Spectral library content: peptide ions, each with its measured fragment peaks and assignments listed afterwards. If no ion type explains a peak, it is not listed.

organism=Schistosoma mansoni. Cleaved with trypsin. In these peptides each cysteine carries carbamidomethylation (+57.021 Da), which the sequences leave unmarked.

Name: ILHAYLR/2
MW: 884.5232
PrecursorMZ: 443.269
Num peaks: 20
86.097 100 immonium L/I
110.071 60 immonium H
112.087 5 immonium R-NH3
136.076 25 immonium Y
158.092 8 y1-NH3
175.118 34 y1
181.108 7 internal HA-CO
199.180 12 a2
207.112 11 internal AY-CO
209.104 12 internal HA
223.155 4 internal LH-CO
235.106 4 internal AY
251.149 7 internal LH
271.176 8 y2-NH3
288.203 8 y2
372.164 3 internal HAY
451.265 15 y3
522.304 41 y4
659.361 71 y5
772.442 4 y6
Estimated probability: 99%

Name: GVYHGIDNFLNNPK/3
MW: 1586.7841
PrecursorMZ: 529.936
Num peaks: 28
120.081 100 immonium F
129.102 61 a2
130.086 11 y1-NH3
136.076 26 immonium Y
147.113 24 y1
195.088 5 internal HG
201.123 46 internal ID-CO
226.155 12 y2-H2O
228.134 7 internal LN
229.093 5 internal NN
229.117 7 internal ID
244.165 74 y2
273.134 9 internal YH-CO
301.129 31 internal YH
341.181 12 y3-NH3
358.151 13 internal YHG
358.207 14 y3
423.197 11 internal HGID
455.228 16 y4-NH3
472.251 64 y4
514.241 17 b5
585.335 60 y5
599.331 15 a6
627.324 12 b6
732.402 12 y6
742.350 21 b7
839.370 5 b8-NH3
856.390 30 b8
Estimated probability: 99%